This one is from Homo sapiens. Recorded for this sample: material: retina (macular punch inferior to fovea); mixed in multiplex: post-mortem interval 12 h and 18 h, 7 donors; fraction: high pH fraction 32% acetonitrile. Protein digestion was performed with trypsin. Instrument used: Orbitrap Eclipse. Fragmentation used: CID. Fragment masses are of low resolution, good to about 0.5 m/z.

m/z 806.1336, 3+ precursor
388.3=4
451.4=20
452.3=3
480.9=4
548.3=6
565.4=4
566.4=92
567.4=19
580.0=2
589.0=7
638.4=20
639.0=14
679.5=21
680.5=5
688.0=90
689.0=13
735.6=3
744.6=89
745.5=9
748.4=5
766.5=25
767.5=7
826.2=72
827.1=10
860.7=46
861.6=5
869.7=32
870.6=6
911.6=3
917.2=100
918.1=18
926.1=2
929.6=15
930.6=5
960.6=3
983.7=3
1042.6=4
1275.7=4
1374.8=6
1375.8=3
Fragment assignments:
451.4,y1
452.3,y1 isotope
548.3,y2-H2O
566.4,y2
567.4,y2 isotope
580.0,b8-H2O++
589.0,b8++
638.4,b9++
679.5,y3
680.5,y3 isotope
688.0,b10++
735.6,b11-H2O++
744.6,b11++
748.4,y4-H2O
766.5,y4
767.5,y4 isotope
826.2,b12++
860.7,b13-H2O++
869.7,b13++
911.6,y5-H2O
917.2,b14-H2O++
926.1,b14++
929.6,y5
930.6,y5 isotope
960.6,b6
983.7,b15++
1042.6,y6
1275.7,b9
1374.8,b10
1375.8,b10 isotope
What it could be:
* [+304.2071]-ISVDQITDVVLYSLDK[+304.2071] 0.99
Formula: C97[13C]14H184N20[15N]4O34; Calculated mass: 2415.3758 Da; Mass error: +1.3 ppm; Intensity explained: 89%; Bonds covered: 9 of 15; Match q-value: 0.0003; Protein's organism: Homo sapiens; Neutral mass: 2415.379 Da; Order taken from the database: I1-I6, T7-D8